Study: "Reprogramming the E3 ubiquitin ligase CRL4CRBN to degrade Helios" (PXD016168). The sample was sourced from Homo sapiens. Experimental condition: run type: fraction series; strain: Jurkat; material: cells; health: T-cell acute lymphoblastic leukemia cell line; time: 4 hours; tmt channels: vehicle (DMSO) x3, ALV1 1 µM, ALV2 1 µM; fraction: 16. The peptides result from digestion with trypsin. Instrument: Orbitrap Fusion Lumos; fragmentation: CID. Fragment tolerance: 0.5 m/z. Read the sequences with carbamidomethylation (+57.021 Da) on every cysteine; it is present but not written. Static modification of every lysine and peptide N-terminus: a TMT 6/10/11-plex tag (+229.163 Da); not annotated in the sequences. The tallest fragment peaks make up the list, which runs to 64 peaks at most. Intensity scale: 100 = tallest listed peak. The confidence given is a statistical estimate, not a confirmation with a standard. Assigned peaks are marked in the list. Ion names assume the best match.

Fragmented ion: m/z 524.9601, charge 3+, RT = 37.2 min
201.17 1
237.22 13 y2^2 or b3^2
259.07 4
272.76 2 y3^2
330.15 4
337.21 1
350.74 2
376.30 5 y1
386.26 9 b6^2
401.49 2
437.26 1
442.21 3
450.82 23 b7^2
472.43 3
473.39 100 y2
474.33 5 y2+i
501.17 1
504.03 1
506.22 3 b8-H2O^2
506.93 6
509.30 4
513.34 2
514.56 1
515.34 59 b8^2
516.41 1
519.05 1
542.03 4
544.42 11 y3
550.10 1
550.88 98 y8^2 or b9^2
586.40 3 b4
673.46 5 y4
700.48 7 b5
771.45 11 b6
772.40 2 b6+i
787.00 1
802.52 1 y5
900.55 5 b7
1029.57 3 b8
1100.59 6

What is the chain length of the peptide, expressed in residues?
Residues: 11.

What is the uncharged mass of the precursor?
The calculation (m/z − 1.00728) × 3 returns 1571.858 Da.

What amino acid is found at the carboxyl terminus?
Lysine, K.

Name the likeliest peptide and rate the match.
GADINAEEAPK
Match confidence: 0.99

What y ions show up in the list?
y1, y2, y3, y4 and y5.

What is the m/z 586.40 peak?
m/z 586.40: b4, the first 4 residues (GADI), charge 1+.

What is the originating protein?
Calcium/calmodulin-dependent protein kinase type IV (CAMK4, Q16566), residues 405 to 415.

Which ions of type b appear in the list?
b4, b5, b6, b7 and b8.